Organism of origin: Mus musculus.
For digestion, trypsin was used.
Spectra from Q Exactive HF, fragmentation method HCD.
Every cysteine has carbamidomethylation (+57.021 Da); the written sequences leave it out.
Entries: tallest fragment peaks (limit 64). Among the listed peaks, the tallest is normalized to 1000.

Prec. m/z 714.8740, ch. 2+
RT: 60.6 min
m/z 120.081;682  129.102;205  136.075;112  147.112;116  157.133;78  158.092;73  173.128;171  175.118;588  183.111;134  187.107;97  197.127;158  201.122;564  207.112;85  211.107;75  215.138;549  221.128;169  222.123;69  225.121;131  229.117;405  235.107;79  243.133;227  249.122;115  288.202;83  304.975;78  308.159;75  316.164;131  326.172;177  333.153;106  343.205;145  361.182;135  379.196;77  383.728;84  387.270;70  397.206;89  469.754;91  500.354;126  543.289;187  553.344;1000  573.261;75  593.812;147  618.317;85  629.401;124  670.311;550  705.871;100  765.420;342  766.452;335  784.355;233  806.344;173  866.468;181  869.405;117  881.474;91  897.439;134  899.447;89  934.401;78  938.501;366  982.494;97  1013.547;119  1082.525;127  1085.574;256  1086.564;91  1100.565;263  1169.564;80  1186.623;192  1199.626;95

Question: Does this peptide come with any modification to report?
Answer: No.

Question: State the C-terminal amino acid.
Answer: R = arginine.

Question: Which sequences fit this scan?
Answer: ELTFGDHELVIR (prob. 0.99)

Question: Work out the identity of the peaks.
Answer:
120.08  imm(F)
158.09  y1-17
175.12  y1
215.14  a2
225.12  b2-18
243.13  b2
288.20  y2
326.17  b3-18
383.73  y6^2
387.27  y3
469.75  y8^2
500.35  y4
543.29  y9^2
593.81  y10^2
629.40  y5
705.87  p-18^2
766.45  y6
881.47  y7
938.50  y8
1085.57  y9
1186.62  y10
Likely co-fragmented peptide: SLFGQLNPPDADR (2+, m/z 715.35): b2 201.12, y3 361.18, y5 573.26, y6 670.31, y7 784.36, y8 897.44, y10 1082.53